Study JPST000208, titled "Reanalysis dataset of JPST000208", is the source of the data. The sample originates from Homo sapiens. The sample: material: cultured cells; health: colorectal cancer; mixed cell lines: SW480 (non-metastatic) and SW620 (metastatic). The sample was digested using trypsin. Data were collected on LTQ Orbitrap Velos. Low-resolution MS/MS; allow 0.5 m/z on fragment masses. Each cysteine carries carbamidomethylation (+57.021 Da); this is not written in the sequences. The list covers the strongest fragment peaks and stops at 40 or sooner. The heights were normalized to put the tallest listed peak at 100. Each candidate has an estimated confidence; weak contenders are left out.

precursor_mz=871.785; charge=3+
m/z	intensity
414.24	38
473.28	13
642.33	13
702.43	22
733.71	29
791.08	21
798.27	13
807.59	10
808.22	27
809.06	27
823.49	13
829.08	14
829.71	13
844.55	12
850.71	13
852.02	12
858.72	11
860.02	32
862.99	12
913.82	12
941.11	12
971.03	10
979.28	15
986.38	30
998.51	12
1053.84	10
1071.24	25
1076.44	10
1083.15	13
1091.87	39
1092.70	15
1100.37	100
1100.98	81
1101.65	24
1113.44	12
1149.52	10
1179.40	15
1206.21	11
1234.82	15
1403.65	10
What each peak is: 414.24 -> y4 | 473.28 -> b4 | 642.33 -> y6 | 702.43 -> b11++ | 733.71 -> y13++ | 791.08 -> y14++ or y20+++ | 808.22 -> b13++ | 850.71 -> y15-H2O++ | 941.11 -> y16++ | 986.38 -> b16++ | 998.51 -> y9 | 1071.24 -> y18++ | 1091.87 -> b18-H2O++ | 1100.37 -> b18++ | 1113.44 -> y10 | 1149.52 -> b19++ | 1403.65 -> b11
Hits:
1. KDNDFIYHDRVPDLKDLDPIGK	0.90
PTMs: none
Molecular formula: C117H181N31O37
Explained intensity: 51%
Bond coverage: 9 of 21
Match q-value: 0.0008
Protein: Programmed cell death 6-interacting protein (PDCD6IP, Q8WUM4)
Species: Homo sapiens
Observed mass: 2612.333 Da